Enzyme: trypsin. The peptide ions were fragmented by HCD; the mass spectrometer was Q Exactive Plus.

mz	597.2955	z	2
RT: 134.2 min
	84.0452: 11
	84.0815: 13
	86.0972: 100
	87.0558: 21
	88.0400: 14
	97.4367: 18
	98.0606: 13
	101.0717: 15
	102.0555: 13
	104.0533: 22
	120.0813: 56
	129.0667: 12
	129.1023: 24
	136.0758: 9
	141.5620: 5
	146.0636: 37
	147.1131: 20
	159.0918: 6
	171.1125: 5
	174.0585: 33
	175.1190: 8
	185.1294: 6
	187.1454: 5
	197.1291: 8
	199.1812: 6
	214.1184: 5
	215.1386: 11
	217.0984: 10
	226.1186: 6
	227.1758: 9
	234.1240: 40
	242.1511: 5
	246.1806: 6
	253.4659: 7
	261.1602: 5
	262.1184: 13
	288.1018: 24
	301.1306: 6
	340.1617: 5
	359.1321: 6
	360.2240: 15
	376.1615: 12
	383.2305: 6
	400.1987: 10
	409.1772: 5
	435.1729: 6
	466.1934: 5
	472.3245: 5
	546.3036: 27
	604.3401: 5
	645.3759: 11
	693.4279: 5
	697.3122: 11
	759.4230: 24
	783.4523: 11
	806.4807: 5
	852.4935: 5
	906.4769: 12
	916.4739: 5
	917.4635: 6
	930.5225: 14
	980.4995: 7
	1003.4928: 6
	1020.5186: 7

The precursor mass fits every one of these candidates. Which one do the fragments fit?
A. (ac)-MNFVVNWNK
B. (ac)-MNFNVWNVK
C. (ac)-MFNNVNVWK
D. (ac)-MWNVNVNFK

The peptide is (ac)-MNFNVWNVK (B). Series b and y, matched ions: 8 for A, 11 for B, 7 for C and 3 for D.

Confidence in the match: 0.99
Peaks accounted for:
mz,ion
84.0815,K-NH3 immonium
87.0558,N immonium
104.0533,M immonium
120.0813,F immonium
129.1023,y(1)-H2O
146.0636,a(1)
147.1131,y(1)
159.0918,W immonium
174.0585,b(1)
246.1806,y(2)
288.1018,b(2)
360.2240,y(3)
376.1615,int(NFN)
400.1987,int(NVW)
435.1729,b(3)
546.3036,y(4)
645.3759,y(5)
759.4230,y(6)
906.4769,y(7)
1003.4928,y(8)-NH3
1020.5186,y(8)